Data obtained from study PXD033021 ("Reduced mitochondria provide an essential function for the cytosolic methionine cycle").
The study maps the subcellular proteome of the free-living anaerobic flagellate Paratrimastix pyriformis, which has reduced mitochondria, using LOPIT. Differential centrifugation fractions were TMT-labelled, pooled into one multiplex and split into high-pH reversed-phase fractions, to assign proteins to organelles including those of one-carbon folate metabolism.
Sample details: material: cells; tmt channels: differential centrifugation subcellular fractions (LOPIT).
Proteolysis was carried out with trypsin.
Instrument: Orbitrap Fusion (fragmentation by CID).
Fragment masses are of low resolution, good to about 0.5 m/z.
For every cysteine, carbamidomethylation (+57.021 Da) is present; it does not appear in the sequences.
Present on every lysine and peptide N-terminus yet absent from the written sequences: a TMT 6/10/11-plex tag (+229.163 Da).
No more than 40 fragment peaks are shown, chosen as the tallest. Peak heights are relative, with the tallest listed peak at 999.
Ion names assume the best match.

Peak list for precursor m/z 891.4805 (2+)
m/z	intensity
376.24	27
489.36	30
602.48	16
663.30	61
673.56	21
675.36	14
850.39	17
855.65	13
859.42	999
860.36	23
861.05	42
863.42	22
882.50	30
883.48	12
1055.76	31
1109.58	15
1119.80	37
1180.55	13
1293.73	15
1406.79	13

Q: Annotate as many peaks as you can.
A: 376.24 is y1, 489.36 is y2, 602.48 is y3, 673.56 is y4, 1119.80 is y8, 663.30 is b4, 863.42 is b6, 1109.58 is b8, 1180.55 is b9, 1293.73 is b10, 1406.79 is b11, 882.50 is prec-H2O++

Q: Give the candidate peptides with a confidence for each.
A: GCTDAEM(+15.99)VAILK, 0.99

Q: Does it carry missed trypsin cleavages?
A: Count: 0.

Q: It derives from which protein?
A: Aspartate aminotransferase (PAPYR_10342, A0ABQ8U9X9), residues 341 to 352.